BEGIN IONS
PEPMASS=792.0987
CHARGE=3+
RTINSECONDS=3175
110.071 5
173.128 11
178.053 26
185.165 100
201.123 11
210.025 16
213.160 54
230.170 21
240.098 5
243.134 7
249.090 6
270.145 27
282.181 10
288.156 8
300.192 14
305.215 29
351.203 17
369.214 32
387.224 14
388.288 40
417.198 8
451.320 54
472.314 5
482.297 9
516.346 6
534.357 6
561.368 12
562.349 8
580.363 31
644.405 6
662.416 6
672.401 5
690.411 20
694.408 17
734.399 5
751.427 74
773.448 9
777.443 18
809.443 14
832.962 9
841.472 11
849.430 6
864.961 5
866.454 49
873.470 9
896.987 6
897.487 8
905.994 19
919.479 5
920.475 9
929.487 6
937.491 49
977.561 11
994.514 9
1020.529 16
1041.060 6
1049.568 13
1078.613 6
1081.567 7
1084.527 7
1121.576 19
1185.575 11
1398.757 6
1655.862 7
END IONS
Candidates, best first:
- VISSIEQK[TMTpro]TM[Oxidation]ADGNEK[TMTpro] | very high, 99%
Modifications: a TMTpro tag on K8, oxidation on M10 and a TMTpro tag on K16; Formula: C88[13C]14H174N22[15N]4O35S; Calculated mass: 2373.2707 Da; Error: +1.5 ppm; Cleavages seen: 13 of 15; Source protein: 14-3-3 protein eta (Ywhah, P68510); Residues: 62-77; Order not shown by the fragments: V1-I2, I5-E6
Fragment assignments:
173.128 → internal-IS-CO
185.165 → a2
201.123 → internal-IS
213.160 → b2
243.134 → internal-IE
249.090 → internal-TM[Oxidation]
270.145 → internal-ISS-H2O
282.181 → b3-H2O
288.156 → internal-ISS
300.192 → b3
305.215 → tag ion
369.214 → b4-H2O
387.224 → b4
417.198 → internal-SSIE
451.320 → y1
482.297 → b5-H2O
516.346 → internal-K[TMTpro]T-H2O
534.357 → internal-K[TMTpro]T
561.368 → internal-QK[TMTpro]
562.349 → y2-H2O
580.363 → y2
644.405 → internal-QK[TMTpro]T-H2O
662.416 → internal-QK[TMTpro]T
672.401 → internal-EQK[TMTpro]-H2O
690.411 → internal-EQK[TMTpro]
694.408 → y3
734.399 → y4-NH3
751.427 → y4
777.443 → y9-CH4SO++
809.443 → y9++
841.472 → y10-CH4SO++
849.430 → y5-NH3
864.961 → y10-NH3++
866.454 → y5
873.470 → y10++
919.479 → y6-H2O
929.487 → y11-NH3++
937.491 → y6
1020.529 → y7-CH4SO
1049.568 → y14-CH4SO++
1081.567 → y14++
1084.527 → y7
1121.576 → y8-CH4SO
1185.575 → y8

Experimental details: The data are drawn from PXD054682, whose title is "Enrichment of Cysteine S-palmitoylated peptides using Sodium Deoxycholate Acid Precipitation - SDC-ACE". The study's record names Acyrthosiphon pisum and Mus musculus. Sample details: material: tissue membrane protein fraction (pooled TMT mix of six tissues); tmt channels: kidney, heart, brain, liver, brown adipose tissue, white adipose tissue (2 replicates each), tissue mixture; extract: SDC-ACE enriched de-palmitoylated peptides; method: TMTpro labelling, high pH RP fractionation, Orbitrap Exploris 480, HCD; fraction: high pH fraction 04. The digest was prepared with trypsin. For these spectra the fragmentation method was HCD.